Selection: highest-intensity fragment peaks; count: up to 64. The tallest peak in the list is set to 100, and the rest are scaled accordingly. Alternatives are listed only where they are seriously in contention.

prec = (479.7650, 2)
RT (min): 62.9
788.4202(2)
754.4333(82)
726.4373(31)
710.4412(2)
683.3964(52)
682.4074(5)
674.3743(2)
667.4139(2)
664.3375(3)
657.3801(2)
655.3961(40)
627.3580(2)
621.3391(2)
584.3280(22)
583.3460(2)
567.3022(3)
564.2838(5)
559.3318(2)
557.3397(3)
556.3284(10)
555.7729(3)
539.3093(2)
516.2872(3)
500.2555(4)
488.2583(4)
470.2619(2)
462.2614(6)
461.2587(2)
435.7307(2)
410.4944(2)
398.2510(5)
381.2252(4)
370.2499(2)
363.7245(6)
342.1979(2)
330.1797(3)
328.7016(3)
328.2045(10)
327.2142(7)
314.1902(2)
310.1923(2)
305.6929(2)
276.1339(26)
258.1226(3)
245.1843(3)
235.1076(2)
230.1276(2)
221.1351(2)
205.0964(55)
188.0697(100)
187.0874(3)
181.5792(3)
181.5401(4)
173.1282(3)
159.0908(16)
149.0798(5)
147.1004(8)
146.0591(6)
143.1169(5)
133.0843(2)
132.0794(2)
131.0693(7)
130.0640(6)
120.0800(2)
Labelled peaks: y1 +W at 205.0964, y2 +A at 276.1339, y6 at 788.4202, b3 +GIR at 327.2142, b4 +A at 398.2510, b5 +W at 584.3280, b6 +V at 683.3964, b6^2 at 342.1979, b7 +A at 754.4333, y1-H2O at 187.0874, y2-H2O at 258.1226, b4-NH3 at 381.2252, b5-NH3 at 567.3022, a2 at 143.1169, a7 at 726.4373, W immonium at 159.0908
Best match: GIRAWVAW
Probability: 0.99
Competing matches: none found
PTMs: none
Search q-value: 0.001
Protein: Lysozyme C (LYZ, P61626)
Protein's organism: Homo sapiens

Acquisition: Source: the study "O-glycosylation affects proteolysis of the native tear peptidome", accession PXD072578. The origin of the sample is Homo sapiens. Tear proteins reduced (DTT) and alkylated (IAA), passed through 10 kDa filter; filtrate peptides desalted on Strata-X SPE; nanoLC on Ultimate3000 with Orbitrap Eclipse, HCD-product-dependent ETD/EThcD; Byonic search. Recorded for this sample: material: tear fluid; extract: endogenous peptides (10 kDa filtrate). The peptides under study were measured in the absence of a protease digestion step. Spectra from Orbitrap Eclipse, fragmentation method HCD.